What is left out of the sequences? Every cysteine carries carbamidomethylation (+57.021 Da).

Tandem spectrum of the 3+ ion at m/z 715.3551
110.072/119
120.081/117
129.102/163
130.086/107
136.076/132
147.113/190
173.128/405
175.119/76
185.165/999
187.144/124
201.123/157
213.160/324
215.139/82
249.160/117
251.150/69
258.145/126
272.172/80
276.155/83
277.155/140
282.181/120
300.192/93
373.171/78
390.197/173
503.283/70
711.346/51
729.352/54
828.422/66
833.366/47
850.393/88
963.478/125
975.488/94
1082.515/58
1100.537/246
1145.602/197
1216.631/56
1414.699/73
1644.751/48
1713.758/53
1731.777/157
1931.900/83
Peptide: LVSLSDDNSLHLW(diox)EINEK (prob. 0.90)
Modifications: dioxidation on W13
Elemental formula: C93H146N24O34
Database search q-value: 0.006
Precursor neutral mass: 2143.043 Da
Residues whose order the peaks leave open: L1-V2, N8-L10, W13-E14
Fragment ions:
| m/z | ion |
|---|---|
| 110.072 | imm H |
| 129.102 | y1-H2O |
| 130.086 | y1-NH3 |
| 147.113 | y1 |
| 173.128 | int SL-CO |
| 185.165 | a2 |
| 201.123 | int SL |
| 213.160 | b2 |
| 251.150 | int LH |
| 258.145 | y2-H2O |
| 276.155 | y2 |
| 282.181 | b3-H2O |
| 300.192 | b3 |
| 373.171 | y3-NH3 |
| 390.197 | y3 |
| 503.283 | y4 |
| 833.366 | y6-NH3 |
| 850.393 | y6 |
| 963.478 | y7 |
| 1100.537 | y8 |
| 1414.699 | y11 |
| 1644.751 | y13 |
| 1713.758 | y14-H2O |
| 1731.777 | y14 |
| 1931.900 | y16 |

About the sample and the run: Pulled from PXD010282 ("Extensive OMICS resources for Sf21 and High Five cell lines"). The study's record names Spodoptera frugiperda and Trichoplusia ni. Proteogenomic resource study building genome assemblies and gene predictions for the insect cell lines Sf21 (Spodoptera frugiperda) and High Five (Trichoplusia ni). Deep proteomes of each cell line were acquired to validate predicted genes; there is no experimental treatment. Recorded for this sample: strain: Sf21; material: cells; extract: tryptic peptides, high pH reversed-phase prefractionated; method: MaxQuant Andromeda peak list, HCD FTMS. Digested with trypsin. Note that fragments of known charge are reported as if singly charged.